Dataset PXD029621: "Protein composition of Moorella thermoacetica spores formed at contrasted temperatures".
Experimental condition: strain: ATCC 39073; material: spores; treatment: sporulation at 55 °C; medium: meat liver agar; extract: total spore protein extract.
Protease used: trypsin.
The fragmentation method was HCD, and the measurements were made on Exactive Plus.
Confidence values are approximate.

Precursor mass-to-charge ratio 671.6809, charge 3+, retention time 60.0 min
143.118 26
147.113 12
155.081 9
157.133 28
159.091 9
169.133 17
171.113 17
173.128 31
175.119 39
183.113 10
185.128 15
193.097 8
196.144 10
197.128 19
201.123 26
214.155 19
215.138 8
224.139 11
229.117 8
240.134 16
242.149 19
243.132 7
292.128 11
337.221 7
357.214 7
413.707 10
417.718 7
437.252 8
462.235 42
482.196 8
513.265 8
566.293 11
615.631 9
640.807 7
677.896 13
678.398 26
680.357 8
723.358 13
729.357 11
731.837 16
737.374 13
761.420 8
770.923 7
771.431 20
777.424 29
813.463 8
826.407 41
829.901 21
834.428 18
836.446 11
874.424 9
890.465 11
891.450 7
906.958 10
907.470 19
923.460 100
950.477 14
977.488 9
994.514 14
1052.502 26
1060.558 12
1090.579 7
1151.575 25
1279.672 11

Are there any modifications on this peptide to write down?
No, none.

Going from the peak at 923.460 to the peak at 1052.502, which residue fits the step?
Difference 129.042, in line with glutamate (E) (residue mass 129.043).

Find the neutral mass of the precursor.
The m/z less the proton mass (1.00728), all multiplied by 3, is 2012.021 Da.

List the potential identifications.
- ISSGFLEKVEPPYEYVR, probability 99%

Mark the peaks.
175.119 y1 +R
437.252 y3 +YV
566.293 y4 +E
729.357 y5 +Y
826.407 y6 +P
413.707 y6++
923.460 y7 +P
462.235 y7++
1052.502 y8 +E
1151.575 y9 +V
1279.672 y10 +K
906.958 y15++
950.477 y16++ +S
201.123 b2 +IS
1090.579 b10
183.113 b2-H2O
173.128 a2
215.138 internal LE-CO
229.117 internal VE
243.132 internal LE
292.128 internal SGF
357.214 internal EKV

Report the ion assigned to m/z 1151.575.
m/z 1151.575 = y9; the last 9 residues (VEPPYEYVR), charge 1+.